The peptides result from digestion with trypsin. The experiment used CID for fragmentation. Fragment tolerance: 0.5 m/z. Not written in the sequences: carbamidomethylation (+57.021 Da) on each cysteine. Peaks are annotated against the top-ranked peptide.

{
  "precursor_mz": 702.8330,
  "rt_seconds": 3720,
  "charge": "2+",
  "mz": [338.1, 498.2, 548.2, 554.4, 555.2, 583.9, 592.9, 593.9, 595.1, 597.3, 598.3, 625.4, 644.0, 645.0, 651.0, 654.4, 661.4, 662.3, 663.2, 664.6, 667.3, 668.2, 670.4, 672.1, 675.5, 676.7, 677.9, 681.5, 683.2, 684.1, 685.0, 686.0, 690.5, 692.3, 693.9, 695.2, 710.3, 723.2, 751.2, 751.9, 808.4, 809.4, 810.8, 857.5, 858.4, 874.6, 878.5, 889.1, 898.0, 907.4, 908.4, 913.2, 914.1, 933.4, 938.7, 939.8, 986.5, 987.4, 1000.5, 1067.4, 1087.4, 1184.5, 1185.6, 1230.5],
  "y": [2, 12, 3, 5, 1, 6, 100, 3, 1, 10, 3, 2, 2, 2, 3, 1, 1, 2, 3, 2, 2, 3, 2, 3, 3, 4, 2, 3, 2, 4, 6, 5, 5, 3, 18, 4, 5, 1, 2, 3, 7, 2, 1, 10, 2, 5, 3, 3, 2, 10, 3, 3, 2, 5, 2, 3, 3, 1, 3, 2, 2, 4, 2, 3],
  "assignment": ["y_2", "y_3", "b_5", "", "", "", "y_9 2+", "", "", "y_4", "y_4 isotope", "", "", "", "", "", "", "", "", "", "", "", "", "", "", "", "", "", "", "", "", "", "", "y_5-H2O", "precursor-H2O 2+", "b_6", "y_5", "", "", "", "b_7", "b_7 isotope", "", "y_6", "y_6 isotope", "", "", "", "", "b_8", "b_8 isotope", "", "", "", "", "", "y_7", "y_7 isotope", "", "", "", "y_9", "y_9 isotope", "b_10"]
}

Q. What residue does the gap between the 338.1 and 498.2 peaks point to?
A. The gap equals 160.1 and corresponds to cysteine (C) with carbamidomethylation, which has a residue mass of 160.0.

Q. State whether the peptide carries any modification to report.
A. Nope.

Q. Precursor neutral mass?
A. (m/z − 1.00728) × 2 = 1403.651 Da.

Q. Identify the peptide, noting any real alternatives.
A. GYPTEFLVCYR - very high, 99%

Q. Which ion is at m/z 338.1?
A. m/z 338.1 represents y_2, namely the last 2 residues (YR), charge 1+.

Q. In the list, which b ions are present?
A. b5, b6, b7, b8 and b10.

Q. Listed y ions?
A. y2, y3, y4, y5, y6, y7 and y9.